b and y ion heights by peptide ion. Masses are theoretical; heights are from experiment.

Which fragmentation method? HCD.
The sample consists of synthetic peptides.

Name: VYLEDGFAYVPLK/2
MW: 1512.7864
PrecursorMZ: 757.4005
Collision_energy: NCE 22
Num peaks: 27
147.113 5 y1
260.197 2 y2
263.139 78 b2
357.250 100 y3
376.223 28 b3
456.318 24 y4
505.266 15 b4
505.271 15 y9^2
569.793 1 y10^2
619.381 15 y5
620.293 12 b5
626.335 38 y11^2
677.314 3 b6
690.419 28 y6
707.866 16 y12^2
824.383 7 b7
837.487 10 y7
894.508 31 y8
895.420 11 b8
1009.535 48 y9
1058.483 18 b9
1138.578 60 y10
1157.551 28 b10
1251.662 70 y11
1254.604 1 b11
1367.688 2 b12
1414.725 4 y12

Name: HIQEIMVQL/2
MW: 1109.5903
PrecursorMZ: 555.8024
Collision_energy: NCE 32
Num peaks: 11
132.102 27 y1
251.150 17 b2
260.160 17 y2
311.171 5 b5^2
379.209 4 b3
508.251 41 b4
621.336 92 b5
732.396 9 y6
752.376 100 b6
851.444 29 b7
979.503 7 b8

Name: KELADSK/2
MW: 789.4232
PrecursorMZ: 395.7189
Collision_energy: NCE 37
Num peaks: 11
147.113 34 y1
234.145 100 y2
258.145 6 b2
349.172 22 y3
371.229 4 b3
420.209 19 y4
442.266 3 b4
533.293 14 y5
557.293 4 b5
644.325 7 b6
662.336 11 y6

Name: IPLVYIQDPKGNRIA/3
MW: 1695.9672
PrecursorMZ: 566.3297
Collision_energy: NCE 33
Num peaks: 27
203.139 1 y2
211.144 54 b2
324.228 8 b3
329.703 7 y6^2
359.240 1 y3
378.230 100 y7^2
423.297 5 b4
435.743 1 y8^2
473.283 14 y4
499.773 9 y9^2
530.305 31 y5
556.315 22 y10^2
586.360 9 b5
637.846 70 y11^2
658.399 10 y6
687.380 78 y12^2
699.444 2 b6
743.922 40 y13^2
747.925 1 b13^2
755.452 50 y7
792.449 17 y14^2
870.479 11 y8
942.529 4 b8
998.538 13 y9
1111.622 7 y10
1274.685 5 y11
1373.754 1 y12

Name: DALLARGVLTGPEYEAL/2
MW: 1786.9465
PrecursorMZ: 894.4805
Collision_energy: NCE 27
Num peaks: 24
132.102 15 y1
187.071 6 b2
203.139 14 y2
300.155 24 b3
332.182 6 y3
413.239 10 b4
495.245 8 y4
640.378 18 b6
647.362 19 b13^2
697.399 4 b7
721.340 19 y6
728.893 13 b14^2
778.362 28 y7
793.415 16 b15^2
796.468 78 b8
828.933 17 b16^2
879.409 19 y8
909.552 100 b9
992.494 10 y9
1010.599 82 b10
1067.621 46 b11
1293.716 33 b13
1375.722 5 y13
1456.779 6 b14

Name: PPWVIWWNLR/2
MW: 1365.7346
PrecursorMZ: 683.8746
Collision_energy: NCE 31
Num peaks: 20
175.119 18 y1
195.113 9 b2
288.203 3 y2
381.192 20 b3
402.246 10 y3
444.248 1 y6^2
480.261 31 b4
586.822 6 y8^2
588.325 32 y4
593.345 18 b5
635.348 68 y9^2
774.405 81 y5
779.424 6 b6
887.489 100 y6
965.503 2 b7
986.557 77 y7
1079.546 4 b8
1172.636 56 y8
1192.630 2 b9
1269.689 45 y9

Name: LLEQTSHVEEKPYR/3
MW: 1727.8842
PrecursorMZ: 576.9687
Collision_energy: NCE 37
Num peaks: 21
175.119 59 y1
227.175 49 b2
338.182 9 y2
435.235 91 y3
460.745 8 y7^2
529.275 54 y8^2
563.330 60 y4
572.791 31 y9^2
623.315 43 y10^2
672.356 8 b6
687.344 27 y11^2
692.373 36 y5
696.362 8 b12^2
751.865 85 y12^2
808.407 50 y13^2
809.415 12 b7
821.415 100 y6
920.484 87 y7
1057.542 33 y8
1144.575 35 y9
1245.622 24 y10

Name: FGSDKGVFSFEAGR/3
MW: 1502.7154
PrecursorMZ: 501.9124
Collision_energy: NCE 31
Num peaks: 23
175.119 23 y1
205.097 20 b2
232.140 16 y2
290.148 9 y5^2
303.178 65 y3
333.664 4 y6^2
346.174 2 b7^2
407.156 3 b4
432.220 100 y4
463.224 3 b9^2
535.251 4 b5
549.291 13 y10^2
579.289 75 y5
592.273 9 b6
606.804 3 y11^2
650.320 17 y12^2
666.321 87 y6
678.831 58 y13^2
691.341 50 b7
813.389 42 y7
838.409 14 b8
925.441 25 b9
969.479 29 y9